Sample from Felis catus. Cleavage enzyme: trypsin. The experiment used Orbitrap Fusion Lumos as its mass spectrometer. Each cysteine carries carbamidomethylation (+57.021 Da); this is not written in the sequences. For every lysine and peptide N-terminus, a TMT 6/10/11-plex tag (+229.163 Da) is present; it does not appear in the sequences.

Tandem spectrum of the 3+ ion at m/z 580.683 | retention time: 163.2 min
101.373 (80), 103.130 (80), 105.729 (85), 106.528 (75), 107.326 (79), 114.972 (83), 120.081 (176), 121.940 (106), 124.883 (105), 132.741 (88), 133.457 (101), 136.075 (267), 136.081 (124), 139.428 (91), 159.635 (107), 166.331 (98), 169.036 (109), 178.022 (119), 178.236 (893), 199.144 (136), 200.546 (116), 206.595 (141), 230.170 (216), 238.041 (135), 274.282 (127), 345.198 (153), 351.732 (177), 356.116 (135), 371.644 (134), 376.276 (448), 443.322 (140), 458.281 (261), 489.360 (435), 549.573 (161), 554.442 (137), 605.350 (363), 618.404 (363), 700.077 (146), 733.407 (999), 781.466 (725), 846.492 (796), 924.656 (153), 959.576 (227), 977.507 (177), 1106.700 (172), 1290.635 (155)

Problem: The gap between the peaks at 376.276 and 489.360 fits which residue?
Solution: A residue mass of 113.084, that of leucine or isoleucine (L/I), matches the observed gap of 113.084.

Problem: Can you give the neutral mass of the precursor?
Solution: That works out to 1739.027 Da: (m/z − 1.00728) × 3.

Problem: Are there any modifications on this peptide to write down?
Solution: No reportable modification.

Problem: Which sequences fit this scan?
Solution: DLFQLIYELK, probability 0.99

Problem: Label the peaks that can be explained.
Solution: 120.081: imm(F), 136.075: imm(Y), 230.170: intact tag, 345.198: b1, 376.276: y1, 458.281: b2, 489.360: y2, 605.350: b3, 618.404: y3, 733.407: b4, 781.466: y4, 846.492: b5, 959.576: b6

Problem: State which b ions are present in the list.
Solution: b1, b2, b3, b4, b5 and b6.

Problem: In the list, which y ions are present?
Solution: y1, y2, y3 and y4.